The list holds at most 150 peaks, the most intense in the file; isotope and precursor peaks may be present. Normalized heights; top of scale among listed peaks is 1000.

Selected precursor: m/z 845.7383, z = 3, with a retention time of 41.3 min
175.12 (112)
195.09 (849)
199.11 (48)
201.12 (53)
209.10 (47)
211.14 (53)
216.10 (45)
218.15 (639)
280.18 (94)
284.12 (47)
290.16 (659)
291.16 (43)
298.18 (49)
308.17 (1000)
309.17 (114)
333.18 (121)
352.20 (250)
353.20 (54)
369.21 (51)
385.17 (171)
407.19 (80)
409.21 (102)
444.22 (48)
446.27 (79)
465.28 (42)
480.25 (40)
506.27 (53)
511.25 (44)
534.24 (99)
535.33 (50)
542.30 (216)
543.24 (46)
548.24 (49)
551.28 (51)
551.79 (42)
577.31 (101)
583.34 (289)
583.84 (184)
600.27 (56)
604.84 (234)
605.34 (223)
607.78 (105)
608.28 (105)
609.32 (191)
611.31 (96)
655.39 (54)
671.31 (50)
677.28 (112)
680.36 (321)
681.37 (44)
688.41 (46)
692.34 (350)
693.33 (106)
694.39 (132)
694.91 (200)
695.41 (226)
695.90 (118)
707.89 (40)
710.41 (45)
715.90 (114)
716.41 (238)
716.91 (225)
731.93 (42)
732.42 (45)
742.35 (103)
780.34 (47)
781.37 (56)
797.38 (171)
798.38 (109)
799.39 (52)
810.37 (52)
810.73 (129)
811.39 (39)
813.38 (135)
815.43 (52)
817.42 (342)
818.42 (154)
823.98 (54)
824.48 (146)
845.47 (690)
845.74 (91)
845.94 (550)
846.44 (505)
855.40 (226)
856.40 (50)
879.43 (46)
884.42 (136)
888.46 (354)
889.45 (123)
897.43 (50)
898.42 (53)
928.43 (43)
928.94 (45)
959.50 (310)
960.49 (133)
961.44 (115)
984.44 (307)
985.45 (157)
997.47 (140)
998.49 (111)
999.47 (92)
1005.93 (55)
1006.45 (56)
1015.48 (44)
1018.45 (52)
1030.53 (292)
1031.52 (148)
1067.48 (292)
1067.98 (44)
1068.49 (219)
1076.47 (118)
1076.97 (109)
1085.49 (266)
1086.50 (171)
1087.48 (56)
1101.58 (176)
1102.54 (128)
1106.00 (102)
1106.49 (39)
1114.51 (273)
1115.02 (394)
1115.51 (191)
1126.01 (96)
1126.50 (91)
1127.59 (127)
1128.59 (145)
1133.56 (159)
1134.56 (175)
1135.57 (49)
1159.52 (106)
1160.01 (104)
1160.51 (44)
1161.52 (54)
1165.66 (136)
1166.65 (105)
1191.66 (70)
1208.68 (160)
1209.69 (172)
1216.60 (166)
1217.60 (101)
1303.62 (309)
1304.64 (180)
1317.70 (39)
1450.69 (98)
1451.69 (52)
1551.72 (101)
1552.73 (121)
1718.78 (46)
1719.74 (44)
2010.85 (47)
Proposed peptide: HGIPTADYETFSDAAAAHAYLDAK (50%); or HGIPTADYETFSDAAAAHAYIDAK (50%)
Precursor neutral mass: 2534.193 Da
Marked peaks (first sequence): 218.15 y2, 333.18 y3, 446.27 y4, 609.32 y5, 680.36 y6, 817.42 y7, 409.21 y7++, 888.46 y8, 959.50 y9, 480.25 y9++, 1030.53 y10, 1101.58 y11, 551.28 y11++, 1216.60 y12, 1303.62 y13, 1450.69 y14, 1114.51 y21++, 195.09 b2, 308.17 b3, 506.27 b5, 577.31 b6, 692.34 b7, 855.40 b8, 984.44 b9, 1085.49 b10, 1718.78 b17, 928.43 b18++, 1159.52 b22++, 201.12 y2-NH3, 1106.00 y21-NH3++, 290.16 b3-H2O, 1067.48 b10-H2O, 534.24 b10-H2O++, 607.78 b11-H2O++, 280.18 a3, 845.74 precursor+++, 199.11 int(PT), 209.10 int(AH), 211.14 int(IP), 369.21 int(GIPT), 385.17 int(PTAD), 548.24 int(PTADY), 677.28 int(PTADYE), 291.16 b3-H2O 13C, 309.17 b3 13C, 551.79 y11++ 13C, 608.28 b11-H2O++ 13C, 681.37 y6 13C, 693.33 b7 13C, 856.40 b8 13C, 928.94 b18++ 13C, 985.45 b9 13C, 1068.49 b10-H2O 13C, 1086.50 b10 13C, 1106.49 y21-NH3++ 13C, 1115.02 y21++ 13C, 1115.51 y21++ 13C2, 1217.60 y12 13C, 1304.64 y13 13C, 1451.69 y14 13C

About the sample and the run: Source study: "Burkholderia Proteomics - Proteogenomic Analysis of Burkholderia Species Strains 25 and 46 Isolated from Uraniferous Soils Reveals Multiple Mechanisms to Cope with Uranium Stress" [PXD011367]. Organism(s): Burkholderia sp. H5.7(2011). Sample details: strain: SRS-46; genome: SAMN08567954; material: cells; treatment: untreated (no uranium); dose: 0 µM uranium; time: 1 day; medium: 4 M medium with 0.04% yeast extract. The protein sample was treated with trypsin for digestion. Instrument for these spectra: Q Exactive.